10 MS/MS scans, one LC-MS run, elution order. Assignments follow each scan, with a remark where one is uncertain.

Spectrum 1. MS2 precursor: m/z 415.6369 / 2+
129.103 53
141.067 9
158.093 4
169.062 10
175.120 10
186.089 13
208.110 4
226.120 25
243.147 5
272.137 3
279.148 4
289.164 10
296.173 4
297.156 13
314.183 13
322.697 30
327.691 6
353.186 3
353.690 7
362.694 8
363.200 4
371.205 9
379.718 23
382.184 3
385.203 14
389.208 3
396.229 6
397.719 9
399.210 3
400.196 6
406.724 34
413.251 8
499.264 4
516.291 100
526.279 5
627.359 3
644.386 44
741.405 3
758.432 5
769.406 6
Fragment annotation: nothing assigned
Call: unknown
A peptide near this m/z would explain some peaks: ANKVQNR/2 at m/z 415.24, with 175.120: y(1); 186.089: b(2); 289.164: y(2); 314.183: b(3); 413.251: b(4); 516.291: y(4); 644.386: y(5); 758.432: y(6)

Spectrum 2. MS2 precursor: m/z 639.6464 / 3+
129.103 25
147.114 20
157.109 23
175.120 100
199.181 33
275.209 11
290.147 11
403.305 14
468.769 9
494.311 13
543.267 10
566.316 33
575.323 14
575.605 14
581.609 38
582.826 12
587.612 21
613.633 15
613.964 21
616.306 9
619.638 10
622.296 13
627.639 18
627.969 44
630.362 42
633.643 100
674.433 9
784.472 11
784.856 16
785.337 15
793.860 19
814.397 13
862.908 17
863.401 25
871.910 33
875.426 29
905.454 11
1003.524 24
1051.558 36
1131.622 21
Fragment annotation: nothing assigned
Call: none found
A peptide near this m/z would explain some peaks: IIDFDRDKKK/2 at m/z 639.37, with 147.114: y(1); 275.209: y(2); 403.305: y(3); 674.433: y(5); 875.426: b(7); 1003.524: b(8); 1051.558: y(8); 1131.622: b(9)

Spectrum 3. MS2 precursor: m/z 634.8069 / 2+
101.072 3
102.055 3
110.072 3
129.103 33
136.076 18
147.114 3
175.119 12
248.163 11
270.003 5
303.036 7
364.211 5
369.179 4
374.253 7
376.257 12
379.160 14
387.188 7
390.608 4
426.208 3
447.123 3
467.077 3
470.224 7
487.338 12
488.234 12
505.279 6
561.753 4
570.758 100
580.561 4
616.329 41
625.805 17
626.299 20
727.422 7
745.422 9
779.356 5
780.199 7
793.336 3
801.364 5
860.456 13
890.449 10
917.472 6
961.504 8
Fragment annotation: nothing assigned
Call: no confident match

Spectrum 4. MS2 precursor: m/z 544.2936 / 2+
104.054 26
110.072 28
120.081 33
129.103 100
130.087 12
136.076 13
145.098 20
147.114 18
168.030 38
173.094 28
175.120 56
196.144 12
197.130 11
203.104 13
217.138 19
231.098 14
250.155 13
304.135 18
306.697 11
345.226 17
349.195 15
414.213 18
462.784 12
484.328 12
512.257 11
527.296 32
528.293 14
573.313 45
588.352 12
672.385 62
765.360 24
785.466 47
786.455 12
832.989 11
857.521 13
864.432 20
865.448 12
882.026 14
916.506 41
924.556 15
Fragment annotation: nothing assigned
Call: no confident match

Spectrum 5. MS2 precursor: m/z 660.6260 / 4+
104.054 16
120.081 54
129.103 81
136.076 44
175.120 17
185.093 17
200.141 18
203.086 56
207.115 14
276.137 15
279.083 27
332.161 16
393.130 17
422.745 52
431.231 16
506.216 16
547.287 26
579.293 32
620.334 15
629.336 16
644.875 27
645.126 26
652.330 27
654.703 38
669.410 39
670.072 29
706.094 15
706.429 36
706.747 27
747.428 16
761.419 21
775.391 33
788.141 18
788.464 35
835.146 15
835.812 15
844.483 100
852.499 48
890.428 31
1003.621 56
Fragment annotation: nothing assigned
Call: not identified

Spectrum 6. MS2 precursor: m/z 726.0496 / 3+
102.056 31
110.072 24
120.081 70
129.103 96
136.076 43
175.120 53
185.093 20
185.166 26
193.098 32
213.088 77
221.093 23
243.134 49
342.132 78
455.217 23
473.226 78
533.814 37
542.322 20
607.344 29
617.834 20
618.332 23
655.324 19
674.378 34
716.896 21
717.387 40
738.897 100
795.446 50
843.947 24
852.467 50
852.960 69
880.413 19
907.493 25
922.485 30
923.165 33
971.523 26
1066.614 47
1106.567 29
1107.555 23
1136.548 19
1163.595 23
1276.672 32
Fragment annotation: nothing assigned
Call: no reliable match

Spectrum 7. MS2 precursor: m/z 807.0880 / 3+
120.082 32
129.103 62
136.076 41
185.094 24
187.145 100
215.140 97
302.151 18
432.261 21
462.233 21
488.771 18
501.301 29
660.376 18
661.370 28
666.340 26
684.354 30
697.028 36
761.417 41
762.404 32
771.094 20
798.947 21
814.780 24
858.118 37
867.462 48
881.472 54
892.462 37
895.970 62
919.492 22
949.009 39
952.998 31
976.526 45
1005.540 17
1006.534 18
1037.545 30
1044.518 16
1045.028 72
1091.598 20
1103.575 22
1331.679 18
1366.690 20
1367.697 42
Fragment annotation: nothing assigned
Call: unidentified

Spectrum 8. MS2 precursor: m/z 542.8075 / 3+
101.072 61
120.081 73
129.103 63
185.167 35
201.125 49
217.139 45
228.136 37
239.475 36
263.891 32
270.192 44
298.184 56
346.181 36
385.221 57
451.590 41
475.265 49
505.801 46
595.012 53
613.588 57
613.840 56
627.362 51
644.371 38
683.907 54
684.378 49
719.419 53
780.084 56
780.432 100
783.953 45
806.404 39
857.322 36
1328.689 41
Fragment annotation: nothing assigned
Call: unidentified

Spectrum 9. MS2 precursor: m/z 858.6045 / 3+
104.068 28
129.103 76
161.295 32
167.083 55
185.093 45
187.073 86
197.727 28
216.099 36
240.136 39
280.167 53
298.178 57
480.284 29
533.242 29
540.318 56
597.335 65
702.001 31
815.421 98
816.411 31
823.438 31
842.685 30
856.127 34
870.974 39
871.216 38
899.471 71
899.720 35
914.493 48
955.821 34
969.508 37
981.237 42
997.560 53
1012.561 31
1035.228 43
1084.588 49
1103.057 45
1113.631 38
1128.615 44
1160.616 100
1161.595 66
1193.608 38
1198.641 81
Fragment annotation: nothing assigned
Call: none found

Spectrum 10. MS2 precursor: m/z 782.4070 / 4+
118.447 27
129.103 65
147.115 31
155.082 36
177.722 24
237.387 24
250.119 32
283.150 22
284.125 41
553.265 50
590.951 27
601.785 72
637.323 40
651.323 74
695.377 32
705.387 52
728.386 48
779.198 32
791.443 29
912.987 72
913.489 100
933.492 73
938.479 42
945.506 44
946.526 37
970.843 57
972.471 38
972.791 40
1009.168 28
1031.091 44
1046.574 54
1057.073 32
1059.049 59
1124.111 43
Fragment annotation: nothing assigned
Call: no confident match

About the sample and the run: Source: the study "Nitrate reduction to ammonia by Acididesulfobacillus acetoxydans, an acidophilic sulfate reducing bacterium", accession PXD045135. Organism: Acididesulfobacillus acetoxydans. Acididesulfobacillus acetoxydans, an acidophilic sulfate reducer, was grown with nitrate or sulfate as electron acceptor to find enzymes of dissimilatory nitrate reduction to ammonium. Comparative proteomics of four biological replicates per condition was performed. The sample: strain: DSM 29876; material: cells; medium: anoxic basal medium with glycerol and yeast extract; time: mid-exponential phase; treatment: sulfate as electron acceptor (20 mM sulfate). Digest: trypsin. Precursors were fragmented using HCD; instrument: Orbitrap Exploris 480.